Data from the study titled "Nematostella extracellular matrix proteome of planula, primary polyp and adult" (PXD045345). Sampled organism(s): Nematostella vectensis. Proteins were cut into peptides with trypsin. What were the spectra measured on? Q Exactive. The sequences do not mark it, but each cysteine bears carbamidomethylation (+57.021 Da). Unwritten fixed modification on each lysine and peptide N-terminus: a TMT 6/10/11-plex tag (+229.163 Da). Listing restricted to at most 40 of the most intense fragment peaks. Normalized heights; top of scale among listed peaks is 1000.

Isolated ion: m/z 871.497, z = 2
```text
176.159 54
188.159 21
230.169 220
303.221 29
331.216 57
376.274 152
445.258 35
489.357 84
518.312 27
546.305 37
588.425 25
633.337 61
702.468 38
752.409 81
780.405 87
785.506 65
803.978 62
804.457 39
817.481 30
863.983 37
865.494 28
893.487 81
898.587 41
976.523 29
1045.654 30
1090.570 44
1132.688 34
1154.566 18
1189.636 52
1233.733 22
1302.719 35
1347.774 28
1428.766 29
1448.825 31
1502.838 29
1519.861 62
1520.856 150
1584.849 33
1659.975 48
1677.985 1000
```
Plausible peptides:
- TNTSFLM(+15.99)NVLK [near certain, 99%]
Molecular formula: C72[13C]8H134N16[15N]2O22S
Taxon: Nematostella vectensis
Labelled peaks: y1 +K = 376.27 | y2 +L = 489.36 | y3 +V = 588.43 | y4 +N = 702.47 | b1 +T = 331.22 | b2 +N = 445.26 | b3 +T = 546.31 | b4 +S = 633.34 | b5 +F = 780.41 | b6 +L = 893.49 | b8 +M(+15.99)N = 1154.57 | y5-CH4SO = 785.51 | y6-CH4SO = 898.59 | y7-CH4SO = 1045.65 | y8-CH4SO = 1132.69 | y9-CH4SO = 1233.73 | y10-CH4SO = 1347.77 | b7-CH4SO = 976.52 | b8-CH4SO = 1090.57 | b9-CH4SO = 1189.64 | b10-CH4SO = 1302.72 | a1 = 303.22 | a3 = 518.31 | a5 = 752.41 | a6 = 865.49 | cleaved tag = 230.17